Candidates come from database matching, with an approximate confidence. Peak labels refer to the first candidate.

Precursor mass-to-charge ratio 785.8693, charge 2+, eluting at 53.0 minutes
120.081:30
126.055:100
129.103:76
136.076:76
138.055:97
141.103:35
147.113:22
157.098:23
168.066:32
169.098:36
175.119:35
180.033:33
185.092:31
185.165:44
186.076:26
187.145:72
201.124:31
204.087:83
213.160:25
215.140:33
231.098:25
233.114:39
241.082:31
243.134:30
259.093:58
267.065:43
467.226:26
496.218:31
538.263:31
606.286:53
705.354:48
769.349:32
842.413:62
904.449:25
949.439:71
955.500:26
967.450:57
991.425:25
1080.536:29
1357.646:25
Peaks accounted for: a2 = 141.103 | b2 = 169.098 | y2 = 233.114 | b6 = 467.226 | b7 = 538.263 | b10 = 769.349 | b12-H2O = 949.439 | b12 = 967.450 | b13 = 1080.536
Ranked matches:
* APPSGGASSGPTIEEVD, fairly high, 90%
PTMs: none; Precursor error: +5.2 ppm; Share of listed intensity explained: 21%; Backbone bonds with an ion: 7 of 16; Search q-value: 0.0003; Precursor neutral mass: 1569.724 Da

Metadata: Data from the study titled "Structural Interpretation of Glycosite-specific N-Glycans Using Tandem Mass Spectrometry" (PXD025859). Recorded for this sample: organism: Mus musculus; material: brain; treatment: sialidase. Proteins were cut into peptides with trypsin. MS/MS on Orbitrap Fusion Lumos, fragmentation by HCD.